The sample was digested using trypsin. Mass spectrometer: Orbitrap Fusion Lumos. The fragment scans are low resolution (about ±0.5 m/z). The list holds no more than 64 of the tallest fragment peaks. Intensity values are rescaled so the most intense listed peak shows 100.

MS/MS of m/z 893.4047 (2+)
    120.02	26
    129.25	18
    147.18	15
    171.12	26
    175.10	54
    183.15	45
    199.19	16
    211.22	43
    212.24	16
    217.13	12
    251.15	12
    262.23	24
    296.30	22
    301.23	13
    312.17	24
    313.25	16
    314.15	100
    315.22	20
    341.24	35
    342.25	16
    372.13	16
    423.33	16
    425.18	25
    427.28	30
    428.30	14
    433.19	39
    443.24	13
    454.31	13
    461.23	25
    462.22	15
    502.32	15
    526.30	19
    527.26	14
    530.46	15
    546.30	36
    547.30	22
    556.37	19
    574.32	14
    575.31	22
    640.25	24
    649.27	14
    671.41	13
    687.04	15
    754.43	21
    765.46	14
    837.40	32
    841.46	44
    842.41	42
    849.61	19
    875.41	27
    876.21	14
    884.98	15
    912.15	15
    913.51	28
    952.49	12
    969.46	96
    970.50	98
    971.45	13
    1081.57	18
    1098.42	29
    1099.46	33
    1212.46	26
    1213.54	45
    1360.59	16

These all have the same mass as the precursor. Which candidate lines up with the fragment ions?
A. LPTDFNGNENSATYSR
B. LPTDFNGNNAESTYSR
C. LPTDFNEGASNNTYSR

C. The b and y ions that match come to 10 for A, 10 for B and 15 for C.

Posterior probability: 0.99
Annotation: 120.02 -> F immonium, 175.10 -> y1, 183.15 -> a2, 211.22 -> b2, 262.23 -> y2, 312.17 -> b3, 425.18 -> y3, 427.28 -> b4, 526.30 -> y4, 546.30 -> a5, 556.37 -> b5-H2O, 574.32 -> b5, 640.25 -> y5, 671.41 -> b6-NH3 or y12-H2O 2+, 754.43 -> y6, 841.46 -> y7, 952.49 -> y9-NH3, 969.46 -> y9, 1098.42 -> y10, 1212.46 -> y11